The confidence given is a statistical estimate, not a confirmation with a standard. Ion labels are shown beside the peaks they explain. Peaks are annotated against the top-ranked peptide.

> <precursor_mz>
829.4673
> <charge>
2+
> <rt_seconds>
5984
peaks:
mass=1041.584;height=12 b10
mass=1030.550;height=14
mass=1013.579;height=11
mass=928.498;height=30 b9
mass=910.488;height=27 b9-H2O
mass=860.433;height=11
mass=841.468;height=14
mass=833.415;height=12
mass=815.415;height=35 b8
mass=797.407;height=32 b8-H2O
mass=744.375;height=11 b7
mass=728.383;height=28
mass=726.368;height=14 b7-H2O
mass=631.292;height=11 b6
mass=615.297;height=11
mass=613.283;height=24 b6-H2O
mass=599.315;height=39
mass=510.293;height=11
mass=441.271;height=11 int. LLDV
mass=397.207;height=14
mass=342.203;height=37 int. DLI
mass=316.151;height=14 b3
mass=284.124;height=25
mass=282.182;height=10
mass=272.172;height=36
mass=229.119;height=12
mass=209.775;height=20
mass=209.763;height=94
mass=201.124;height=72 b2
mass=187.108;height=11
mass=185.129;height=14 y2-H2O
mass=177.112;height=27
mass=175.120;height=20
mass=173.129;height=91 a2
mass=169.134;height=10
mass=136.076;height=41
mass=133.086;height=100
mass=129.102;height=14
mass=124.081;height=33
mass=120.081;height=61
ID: TVDSDLIALLLDVSIA (confidence 0.90)
PTMs: none
Share of listed intensity explained: 39%
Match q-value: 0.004
From protein: fructose-bisphosphatase (PHG027, Q7WXT9)
Protein positions: 23-38
Organism: Cupriavidus necator
Measured neutral mass: 1656.920 Da
Order not shown by the fragments: T1-V2, S4-L6, L11-A16

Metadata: The sample was prepared from Cupriavidus necator H16. Recorded for this sample: strain: H16 (DSM 428); genome: GCA_000009285.2; material: whole cells; setting: chemostat steady state; medium: minimal medium, ammonium limitation (fructose carbon source); dilution rate: 0.20 per hour. The peptides come from proteins digested with trypsin. Recorded with HCD fragmentation (instrument: Q Exactive HF).